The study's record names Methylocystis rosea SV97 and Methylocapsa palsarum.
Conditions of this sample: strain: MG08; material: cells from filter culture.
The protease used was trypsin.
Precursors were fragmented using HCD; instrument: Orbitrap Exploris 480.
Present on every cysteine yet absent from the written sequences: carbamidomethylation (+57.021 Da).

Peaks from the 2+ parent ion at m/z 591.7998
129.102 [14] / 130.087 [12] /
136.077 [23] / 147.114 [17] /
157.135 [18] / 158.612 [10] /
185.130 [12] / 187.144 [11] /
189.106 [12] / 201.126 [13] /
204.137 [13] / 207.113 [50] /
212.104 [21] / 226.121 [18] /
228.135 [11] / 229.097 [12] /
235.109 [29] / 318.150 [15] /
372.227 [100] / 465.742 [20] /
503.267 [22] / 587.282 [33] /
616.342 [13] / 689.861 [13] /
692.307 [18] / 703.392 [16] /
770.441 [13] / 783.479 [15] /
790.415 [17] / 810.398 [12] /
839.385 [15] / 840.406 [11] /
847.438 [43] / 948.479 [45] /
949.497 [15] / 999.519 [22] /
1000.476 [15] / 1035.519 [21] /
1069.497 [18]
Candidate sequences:
* FSTGSSIMPQK (prob. 99%)
Matched intensity: 54%; Protein match: Argininosuccinate lyase (argH, A0A1I3WE53); Residues: 274-284; Organism: Methylocapsa palsarum; Order not fixed by the main ion series: S5-I7, P9-Q10
Peak identities: y1-H2O at 129.102, y1-NH3 at 130.087, y1 at 147.114, internal SI at 201.126, a2 at 207.113, internal PQ at 226.121, b2 at 235.109, b3-H2O at 318.150, y3 at 372.227, y9-H2O^2 at 465.742, y4 at 503.267, y7 at 790.415, y8 at 847.438, y9 at 948.479, y10 at 1035.519